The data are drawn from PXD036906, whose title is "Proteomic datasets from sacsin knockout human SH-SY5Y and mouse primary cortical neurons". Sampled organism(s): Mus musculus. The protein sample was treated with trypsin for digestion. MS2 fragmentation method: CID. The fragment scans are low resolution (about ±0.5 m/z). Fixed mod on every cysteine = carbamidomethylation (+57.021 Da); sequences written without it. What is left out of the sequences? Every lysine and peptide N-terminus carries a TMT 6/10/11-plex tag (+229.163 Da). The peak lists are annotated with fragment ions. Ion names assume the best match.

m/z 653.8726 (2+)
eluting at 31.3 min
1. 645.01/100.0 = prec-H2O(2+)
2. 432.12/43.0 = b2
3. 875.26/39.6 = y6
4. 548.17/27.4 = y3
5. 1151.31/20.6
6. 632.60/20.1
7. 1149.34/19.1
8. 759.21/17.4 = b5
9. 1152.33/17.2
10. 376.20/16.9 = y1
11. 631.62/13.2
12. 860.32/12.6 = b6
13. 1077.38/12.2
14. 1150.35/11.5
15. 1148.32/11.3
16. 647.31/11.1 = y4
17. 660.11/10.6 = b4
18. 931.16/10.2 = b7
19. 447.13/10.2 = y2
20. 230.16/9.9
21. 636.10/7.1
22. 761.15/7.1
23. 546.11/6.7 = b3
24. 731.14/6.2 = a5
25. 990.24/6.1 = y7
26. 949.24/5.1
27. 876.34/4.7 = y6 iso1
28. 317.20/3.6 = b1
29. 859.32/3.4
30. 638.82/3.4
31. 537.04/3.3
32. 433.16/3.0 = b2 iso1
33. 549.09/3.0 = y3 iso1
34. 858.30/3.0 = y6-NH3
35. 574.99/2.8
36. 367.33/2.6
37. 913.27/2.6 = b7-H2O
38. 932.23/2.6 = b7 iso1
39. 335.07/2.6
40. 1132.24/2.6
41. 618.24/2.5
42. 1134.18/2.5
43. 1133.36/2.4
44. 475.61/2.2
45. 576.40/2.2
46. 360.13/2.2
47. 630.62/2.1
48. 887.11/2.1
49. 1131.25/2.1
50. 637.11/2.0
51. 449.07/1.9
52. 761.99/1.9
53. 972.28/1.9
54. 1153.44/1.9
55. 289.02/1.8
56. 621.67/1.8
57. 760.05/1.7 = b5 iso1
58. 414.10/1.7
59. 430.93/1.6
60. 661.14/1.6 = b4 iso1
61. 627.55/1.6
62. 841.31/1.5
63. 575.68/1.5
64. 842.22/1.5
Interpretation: SDNNVTAK
ID confidence: 0.99
Modified residues: only the fixed ones; Theoretical neutral mass: 1305.7294 Da; Cleavages seen: 7 of 7; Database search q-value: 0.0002; Taxon: Mus musculus; Neutral mass: 1305.731 Da; Order taken from the database: none